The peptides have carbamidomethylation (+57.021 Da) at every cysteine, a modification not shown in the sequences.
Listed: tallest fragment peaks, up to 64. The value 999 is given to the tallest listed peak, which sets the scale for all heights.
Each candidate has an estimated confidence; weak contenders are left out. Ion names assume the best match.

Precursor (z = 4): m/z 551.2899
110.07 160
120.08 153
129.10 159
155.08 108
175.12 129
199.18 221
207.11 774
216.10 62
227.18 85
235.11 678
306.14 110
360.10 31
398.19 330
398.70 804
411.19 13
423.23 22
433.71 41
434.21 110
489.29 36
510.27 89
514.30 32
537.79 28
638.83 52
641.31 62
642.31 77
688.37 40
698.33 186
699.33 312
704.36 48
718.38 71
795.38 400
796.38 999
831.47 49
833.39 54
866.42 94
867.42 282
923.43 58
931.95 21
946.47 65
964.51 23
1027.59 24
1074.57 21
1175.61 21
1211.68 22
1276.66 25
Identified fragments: 175.12 -> y1 +R | 489.29 -> y3 +WK | 833.39 -> y6 +DND | 946.47 -> y7 +I | 1074.57 -> y8 +K | 537.79 -> y8++ | 1175.61 -> y9 +T | 1276.66 -> y10 +T | 638.83 -> y10++ | 688.37 -> y11++ +V | 931.95 -> y15++ | 227.18 -> b2 +II | 923.43 -> y15-NH3++ | 199.18 -> a2
Peptide matches:
1. IILQDEDVTTKIDNDWKR, fairly confident
Mods: none; Chemical formula: C96H156N26O33; Share of listed intensity explained: 12%; Bond coverage: 10 of 17; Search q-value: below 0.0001; Protein match: Plexin-A1 (PLXNA1, Q9UIW2); Protein positions: 1566-1583

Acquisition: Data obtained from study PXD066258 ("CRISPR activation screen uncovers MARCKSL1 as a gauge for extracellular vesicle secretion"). The biological source of the sample is Homo sapiens. Proteins were subjected to digestion with trypsin. Fragmented using HCD.